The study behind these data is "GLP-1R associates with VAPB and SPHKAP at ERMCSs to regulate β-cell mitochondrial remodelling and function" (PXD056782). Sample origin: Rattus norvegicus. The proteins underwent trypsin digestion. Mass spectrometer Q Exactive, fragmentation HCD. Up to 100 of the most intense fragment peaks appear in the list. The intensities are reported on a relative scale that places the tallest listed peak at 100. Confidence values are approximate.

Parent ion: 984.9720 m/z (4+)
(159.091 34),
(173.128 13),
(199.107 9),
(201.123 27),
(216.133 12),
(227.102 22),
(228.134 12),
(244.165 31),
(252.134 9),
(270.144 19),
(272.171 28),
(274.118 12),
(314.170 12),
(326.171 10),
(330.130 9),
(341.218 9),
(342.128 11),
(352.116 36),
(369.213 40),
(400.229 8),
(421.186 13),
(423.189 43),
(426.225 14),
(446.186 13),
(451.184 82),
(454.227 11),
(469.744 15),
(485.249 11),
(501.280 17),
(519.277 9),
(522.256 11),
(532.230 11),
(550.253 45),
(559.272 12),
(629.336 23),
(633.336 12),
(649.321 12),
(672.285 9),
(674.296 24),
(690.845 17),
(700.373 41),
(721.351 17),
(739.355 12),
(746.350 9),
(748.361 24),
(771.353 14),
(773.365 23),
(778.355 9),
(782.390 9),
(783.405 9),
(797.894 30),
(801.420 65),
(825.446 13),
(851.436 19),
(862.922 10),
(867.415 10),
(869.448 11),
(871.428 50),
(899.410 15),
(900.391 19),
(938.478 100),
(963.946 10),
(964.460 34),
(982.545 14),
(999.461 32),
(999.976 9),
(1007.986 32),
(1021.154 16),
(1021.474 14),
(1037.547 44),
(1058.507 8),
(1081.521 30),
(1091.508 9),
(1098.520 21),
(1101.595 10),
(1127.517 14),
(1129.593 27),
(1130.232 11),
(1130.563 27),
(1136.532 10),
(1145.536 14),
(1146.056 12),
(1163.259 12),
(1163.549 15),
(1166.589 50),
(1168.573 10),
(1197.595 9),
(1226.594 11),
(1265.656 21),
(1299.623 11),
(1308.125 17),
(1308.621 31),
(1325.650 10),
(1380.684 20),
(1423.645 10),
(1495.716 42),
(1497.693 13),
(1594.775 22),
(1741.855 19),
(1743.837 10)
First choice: VTC[+47.9847]VVVDISKDDPEVQFSWFVDDVEVHTAQTQPR
How sure: fairly confident
PTMs: trioxidation on C3 | Chemical formula: C172H262N44O60S | Theoretical neutral mass: 3935.8524 Da | Precursor mass error: +1.7 ppm | Intensity explained: 70% | Cleavages seen: 25 of 33 | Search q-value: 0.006 | Neutral mass: 3935.859 Da | Residues the ladder does not order: V1-T2, I8-S9, K10-D12, P13-V15, S18-W19, P33-R34
Explained peaks: 938.478 is y(8); 451.184 is b(4); 801.420 is y(7); 1166.589 is y(10); 871.428 is y(15)²⁺; 550.253 is b(5); 1037.547 is y(9); 423.189 is a(4); 1495.716 is y(13); 700.373 is y(6); 352.116 is b(3); 159.091 is immonium W; 964.460 is b(9); 1007.986 is y(17)²⁺; 999.461 is y(17)-NH3²⁺; 1308.621 is y(22)²⁺ M+1; 1081.521 is y(18)²⁺; 797.894 is y(14)²⁺; 272.171 is y(2); 201.123 is b(2); 748.361 is y(13)²⁺; 629.336 is y(5); 1594.775 is y(14); 227.102 is int. PE; 1265.656 is y(11); 1098.520 is b(19)²⁺; 1380.684 is y(12); 1741.855 is y(15); 501.280 is y(4); 1308.125 is y(22)²⁺; 721.351 is y(18)³⁺; 690.845 is y(12)²⁺; 469.744 is y(8)²⁺; 1145.536 is y(19)²⁺; 446.186 is int. SKDD; 421.186 is int. FSW; 173.128 is a(2); 633.336 is y(11)²⁺; 314.170 is int. VVD; 739.355 is y(13)-H2O²⁺; 228.134 is int. VQ; 216.133 is int. SK; 649.321 is b(6); 274.118 is int. SW; 454.227 is int. PEVQ; 1299.623 is y(22)-NH3²⁺; 522.256 is a(5); 342.128 is int. DPE; 1136.532 is y(19)-H2O²⁺; 1743.837 is y(30)²⁺; 862.922 is y(15)-NH3²⁺; 326.171 is int. PEV; 330.130 is int. VDD; 519.277 is y(9)²⁺; 199.107 is int. PE-CO; 783.405 is y(7)-H2O; 1058.507 is y(27)³⁺; 400.229 is y(3)